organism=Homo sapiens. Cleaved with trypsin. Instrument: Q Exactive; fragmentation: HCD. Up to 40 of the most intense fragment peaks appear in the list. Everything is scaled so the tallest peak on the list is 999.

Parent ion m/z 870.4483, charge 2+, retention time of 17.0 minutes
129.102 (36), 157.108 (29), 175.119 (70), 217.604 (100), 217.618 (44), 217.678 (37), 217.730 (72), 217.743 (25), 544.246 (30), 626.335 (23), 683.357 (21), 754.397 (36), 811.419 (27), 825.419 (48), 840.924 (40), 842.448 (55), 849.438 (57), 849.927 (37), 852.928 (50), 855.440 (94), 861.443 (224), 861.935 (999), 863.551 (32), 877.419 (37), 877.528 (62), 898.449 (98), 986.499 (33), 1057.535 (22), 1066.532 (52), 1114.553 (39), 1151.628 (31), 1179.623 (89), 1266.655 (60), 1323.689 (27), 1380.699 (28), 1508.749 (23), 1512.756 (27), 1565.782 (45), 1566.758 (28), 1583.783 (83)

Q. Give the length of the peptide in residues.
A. It has 21 residues.

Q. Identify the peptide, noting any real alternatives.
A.
1) RAGGGGGLGAGSPALSGGQGR 99%

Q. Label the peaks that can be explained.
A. parent-NH3++ at 861.935, parent-H2O++ at 861.443, b12 at 898.449, b15 at 1179.623, y20 at 1583.783, y1 at 175.119, b16 at 1266.655, y9 at 842.448, b14 at 1066.532, y9-NH3 at 825.419, b20 at 1565.782, y13 at 1114.553, b10 at 754.397, y11 at 986.499, a15 at 1151.628, y6-NH3 at 544.246, y1-H2O at 157.108, y20-NH3 at 1566.758, b18 at 1380.699, b17 at 1323.689, b11 at 811.419, y19 at 1512.756, b19 at 1508.749, b8 at 626.335, y12 at 1057.535, b9 at 683.357

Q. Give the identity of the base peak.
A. m/z 861.935 is identified as parent-NH3++, representing the whole peptide after loss of ammonia.

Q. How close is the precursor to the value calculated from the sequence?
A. theoretical_mz=870.4484; error=-0.1 ppm.